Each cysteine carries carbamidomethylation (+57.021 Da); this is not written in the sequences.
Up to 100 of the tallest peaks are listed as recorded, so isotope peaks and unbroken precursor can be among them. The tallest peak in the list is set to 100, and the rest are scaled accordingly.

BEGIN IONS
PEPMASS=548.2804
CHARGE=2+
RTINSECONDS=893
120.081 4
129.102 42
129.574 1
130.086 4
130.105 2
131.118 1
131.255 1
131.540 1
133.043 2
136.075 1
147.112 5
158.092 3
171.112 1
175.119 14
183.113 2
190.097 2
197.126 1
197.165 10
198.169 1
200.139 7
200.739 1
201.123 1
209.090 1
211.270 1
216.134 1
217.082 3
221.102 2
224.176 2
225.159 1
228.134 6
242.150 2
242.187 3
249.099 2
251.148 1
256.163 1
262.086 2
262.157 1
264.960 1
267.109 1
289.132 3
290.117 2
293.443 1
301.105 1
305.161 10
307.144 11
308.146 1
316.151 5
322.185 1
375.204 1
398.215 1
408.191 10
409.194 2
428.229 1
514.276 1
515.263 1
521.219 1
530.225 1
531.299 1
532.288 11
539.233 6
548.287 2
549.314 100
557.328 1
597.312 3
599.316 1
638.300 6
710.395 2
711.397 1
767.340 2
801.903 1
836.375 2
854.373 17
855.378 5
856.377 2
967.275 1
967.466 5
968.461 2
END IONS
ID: KISEVMTCK
Probability correct: 0.99
Elemental formula: C45H82N12O15S2
Theoretical neutral mass: 1094.5464 Da
Share of listed intensity explained: 40%
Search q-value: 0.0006
Measured neutral mass: 1094.546 Da
Order not shown by the fragments: none
Fragment ions:
- y1-H2O+, 129.102
- y1-NH3+, 130.086
- y1-H2O+ M+1, 130.105
- imm C(cam), 133.043
- y1+, 147.112
- b2-H2O+, 224.176
- b2-NH3+, 225.159
- b2+, 242.187
- y2-H2O+, 289.132
- y2-NH3+, 290.117
- y2+, 307.144
- y2+ M+1, 308.146
- internal-SEV, 316.151
- y3+, 408.191
- y3+ M+1, 409.194
- y4-H2O+, 521.219
- y4+, 539.233
- b5+, 557.328
- y5+, 638.300
- y6+, 767.340
- y7-H2O+, 836.375
- y7+, 854.373
- y7+ M+1, 855.378
- y7+ M+2, 856.377
- y8+, 967.466
- y8+ M+1, 968.461

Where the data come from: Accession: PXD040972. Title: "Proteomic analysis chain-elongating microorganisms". The sample: organism: Clostridium kluyveri-dominated enrichment culture; material: cell pellet; medium: mineral medium. The proteins had been digested by trypsin. Spectra were acquired by HCD fragmentation; the instrument was Q Exactive.